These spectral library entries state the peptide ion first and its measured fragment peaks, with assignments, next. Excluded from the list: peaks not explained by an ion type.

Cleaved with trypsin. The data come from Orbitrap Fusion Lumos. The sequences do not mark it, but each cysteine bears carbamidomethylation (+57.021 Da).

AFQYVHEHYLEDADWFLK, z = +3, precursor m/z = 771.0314
(120.081, 100) "imm(F)"
(191.118, 86) "a2"
(159.091, 43) "imm(W)"
(593.345, 31) "y4"
(136.076, 31) "imm(Y)"
(147.113, 29) "y1"
(101.071, 27) "imm(Q)"
(1718.747, 24) "b14"
(779.407, 23) "y6"
(260.197, 23) "y2"
(110.071, 22) "imm(H)"
(219.112, 22) "b2"
(1964.923, 21) "y15"
(1299.613, 20) "y10"
(129.102, 20) "y1-H2O"
(1023.484, 19) "y8"
(347.170, 18) "b3"
(894.436, 17) "y7"
(407.266, 17) "y3"
(1136.547, 16) "y9"
(851.901, 15) "y13 2+"
(1012.457, 13) "b8"
(130.086, 11) "y1-NH3"
(267.109, 11) "int HE"
(276.134, 11) "int FQ"
(510.239, 8) "b4"
(875.411, 8) "b7"
(334.153, 8) "int WF"
(400.196, 7) "int YVH"
(506.733, 6) "b8 2+"
ID confidence: very high

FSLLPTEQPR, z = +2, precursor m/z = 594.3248
(727.371, 100) "y6"
(330.180, 29) "b3-H2O"
(840.453, 12) "y7"
(235.107, 7) "b2"
(348.191, 6) "b3"
(120.080, 5) "imm(F)"
(217.097, 4) "b2-H2O"
(953.538, 4) "y8"
(630.318, 4) "y5"
(207.113, 3) "a2"
(710.344, 3) "y6-NH3"
(1040.572, 3) "y9"
(400.229, 2) "y3"
(529.271, 2) "y4"
(456.206, 2) "int PTEQ"
(272.171, 2) "y2"
(201.123, 2) "int SL"
(709.366, 2) "y6-H2O"
(314.206, 1) "int SLL"
(255.144, 1) "y2-NH3"
ID confidence: very high

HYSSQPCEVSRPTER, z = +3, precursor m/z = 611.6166
(1532.709, 100) "y13"
(1695.771, 88) "y14"
(1832.828, 40) "p"
(110.071, 33) "imm(H)"
(273.134, 23) "a2"
(301.129, 22) "b2"
(1230.587, 17) "y10"
(1445.680, 14) "y12"
(1213.556, 11) "y10-NH3"
(1514.697, 8) "y13-H2O"
(175.119, 7) "y1"
(502.260, 5) "y4"
(603.248, 4) "b5"
(1341.620, 3) "y11-NH3"
(728.365, 3) "y6-NH3"
(1358.644, 3) "y11"
(844.464, 2) "y7"
(136.076, 2) "imm(Y)"
(827.429, 2) "y7-NH3"
(956.475, 2) "y8-NH3"
(101.070, 1) "imm(Q)"
(387.135, 1) "int PCE"
(585.243, 1) "b5-H2O"
(388.162, 1) "b3"
ID confidence: very high